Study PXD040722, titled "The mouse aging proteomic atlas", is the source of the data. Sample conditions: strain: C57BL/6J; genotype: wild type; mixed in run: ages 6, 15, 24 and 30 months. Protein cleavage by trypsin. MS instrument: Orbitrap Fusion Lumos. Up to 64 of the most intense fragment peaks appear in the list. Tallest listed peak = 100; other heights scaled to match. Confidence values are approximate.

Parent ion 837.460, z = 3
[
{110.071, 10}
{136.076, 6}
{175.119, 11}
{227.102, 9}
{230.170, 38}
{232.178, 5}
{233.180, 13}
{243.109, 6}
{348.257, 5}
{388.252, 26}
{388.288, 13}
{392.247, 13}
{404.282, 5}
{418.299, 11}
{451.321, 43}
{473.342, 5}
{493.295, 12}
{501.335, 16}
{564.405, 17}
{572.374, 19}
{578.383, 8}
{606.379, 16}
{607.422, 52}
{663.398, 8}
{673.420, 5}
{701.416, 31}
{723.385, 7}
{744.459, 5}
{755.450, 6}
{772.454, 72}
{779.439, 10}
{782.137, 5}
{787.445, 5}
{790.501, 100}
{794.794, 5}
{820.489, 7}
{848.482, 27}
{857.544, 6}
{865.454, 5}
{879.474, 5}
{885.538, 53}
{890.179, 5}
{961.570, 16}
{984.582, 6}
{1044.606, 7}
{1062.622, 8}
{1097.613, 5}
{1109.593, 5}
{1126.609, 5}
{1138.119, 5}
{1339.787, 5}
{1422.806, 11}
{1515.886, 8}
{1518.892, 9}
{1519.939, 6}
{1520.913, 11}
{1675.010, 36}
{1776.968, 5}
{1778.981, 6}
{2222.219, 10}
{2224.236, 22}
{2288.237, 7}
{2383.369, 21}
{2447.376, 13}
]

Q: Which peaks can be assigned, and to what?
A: 175.119: y1 | 607.422: y2 | 392.247: b1 | 493.295: b2 | 606.379: b3 | 663.398: b4 | 848.482: b6 | 961.570: b7 | 1062.622: y7-64 | 1109.593: y7-17 | 1044.606: b8-64 | 578.383: a3 | 820.489: a6 | 136.076: imm(Y)

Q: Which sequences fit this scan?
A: [TMTpro]-STIGGQIM[Oxidation]YLTGM[Oxidation]VDK[TMTpro]R
Match confidence: very strong, 99%
Close rivals: none